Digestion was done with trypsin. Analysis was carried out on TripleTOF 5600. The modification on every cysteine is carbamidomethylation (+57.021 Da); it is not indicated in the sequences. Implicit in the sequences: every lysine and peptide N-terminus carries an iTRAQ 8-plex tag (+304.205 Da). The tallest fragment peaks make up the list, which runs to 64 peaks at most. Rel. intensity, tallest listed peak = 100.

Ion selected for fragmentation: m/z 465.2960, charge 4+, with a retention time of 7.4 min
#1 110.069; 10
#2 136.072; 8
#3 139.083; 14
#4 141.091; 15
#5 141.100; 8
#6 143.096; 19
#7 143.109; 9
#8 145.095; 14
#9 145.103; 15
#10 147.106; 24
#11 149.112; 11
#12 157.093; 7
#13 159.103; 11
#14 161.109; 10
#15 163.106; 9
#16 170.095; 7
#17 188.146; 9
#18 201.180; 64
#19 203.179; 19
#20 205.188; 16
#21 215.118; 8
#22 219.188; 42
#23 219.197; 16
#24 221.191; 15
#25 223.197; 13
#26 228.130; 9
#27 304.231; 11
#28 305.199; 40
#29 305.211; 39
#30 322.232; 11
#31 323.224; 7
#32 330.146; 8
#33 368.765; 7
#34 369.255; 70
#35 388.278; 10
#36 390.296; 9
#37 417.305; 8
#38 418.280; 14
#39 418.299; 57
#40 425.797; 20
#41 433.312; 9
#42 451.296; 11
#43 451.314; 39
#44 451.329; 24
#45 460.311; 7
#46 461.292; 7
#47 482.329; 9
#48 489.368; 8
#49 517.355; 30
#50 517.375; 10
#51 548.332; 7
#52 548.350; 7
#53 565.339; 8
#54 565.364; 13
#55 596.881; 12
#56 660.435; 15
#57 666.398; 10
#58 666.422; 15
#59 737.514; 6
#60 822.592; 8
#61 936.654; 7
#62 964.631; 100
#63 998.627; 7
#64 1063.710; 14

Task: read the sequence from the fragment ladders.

With m/z 465.2960 and charge 4+, the precursor has a neutral mass of 1857.155 Da.

With water plus a proton (19.018) as the starting point, the y ladder from the C-terminus reads:
y1 451.314: +432.296 = K(+304.21)
y2 565.364: +114.050 = N
y3 666.398: +101.034 = T
What remains between the final y ion and the whole peptide (MH+)? 1191.76 = an unassigned stretch

b ions in order from the N-terminus, measured from a proton (1.007):
b1 737.514: +736.507 = K(+304.21) with the terminal +304.21
b3 964.631: +227.117 = a gap consistent with L/I + N, or Q + V
b4 1063.710: +99.079 = V

Joining the ladders at b 1063.710 and y 666.398: 129.06 = E

These steps get as far as K[227.117 Da]VETNK, leaving the gaps open.

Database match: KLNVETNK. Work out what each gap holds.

227.117 Da is LN, whose residues add up to 227.127.
Peptide mass: 1857.145 Da (calculated).

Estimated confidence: 0.99
Assignments: tag ion = 305.211, b1 2+ = 369.255, b2 2+ = 425.797, y1 = 451.314, y2-NH3 = 548.332, y2 = 565.364, b5 2+ = 596.881, y3 = 666.398, b1 = 737.514, a2 = 822.592, a3 = 936.654, b3 = 964.631, b4 = 1063.710